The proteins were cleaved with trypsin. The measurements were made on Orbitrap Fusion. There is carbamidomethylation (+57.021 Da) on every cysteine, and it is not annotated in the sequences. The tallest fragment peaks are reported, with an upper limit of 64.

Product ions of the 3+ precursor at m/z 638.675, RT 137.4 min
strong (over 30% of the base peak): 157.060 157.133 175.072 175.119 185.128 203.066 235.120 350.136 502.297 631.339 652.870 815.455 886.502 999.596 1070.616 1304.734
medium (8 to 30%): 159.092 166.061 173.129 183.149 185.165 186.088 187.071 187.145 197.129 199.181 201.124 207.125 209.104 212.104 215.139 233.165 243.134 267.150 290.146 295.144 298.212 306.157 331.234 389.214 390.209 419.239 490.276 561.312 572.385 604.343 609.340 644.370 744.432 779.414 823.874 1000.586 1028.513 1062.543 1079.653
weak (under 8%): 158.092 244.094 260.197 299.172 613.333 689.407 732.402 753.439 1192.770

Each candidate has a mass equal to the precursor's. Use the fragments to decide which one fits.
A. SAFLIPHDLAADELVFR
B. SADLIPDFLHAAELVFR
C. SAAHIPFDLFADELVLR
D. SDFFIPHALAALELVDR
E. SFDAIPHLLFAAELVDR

D - SDFFIPHALAALELVDR.

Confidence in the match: 0.99
Assignments: {"int(PH)": 235.120, "y1": 175.119, "y12 2+": 652.870, "y5": 631.339, "int(AL)": 185.128, "y10": 1070.616, "y4": 502.297, "int(AL-CO)": 157.133, "y9": 999.596, "y8": 886.502, "y12": 1304.734, "b2": 203.066, "b3": 350.136, "y7": 815.455, "a2": 175.072, "y11 2+": 604.343, "y3": 389.214, "int(FF)": 295.144, "int(LE-CO)": 215.139, "int(FF-CO)": 267.150, "int(PHA)": 306.157, "int(IPHA)": 419.239, "y6": 744.432, "int(LE)": 243.134, "int(HA)": 209.104, "y2": 290.146, "int(PHALA)": 490.276, "b9": 1028.513, "int(PHALAA)": 561.312, "int(PH-CO)": 207.125, "y1-NH3": 158.092, "y5-H2O": 613.333}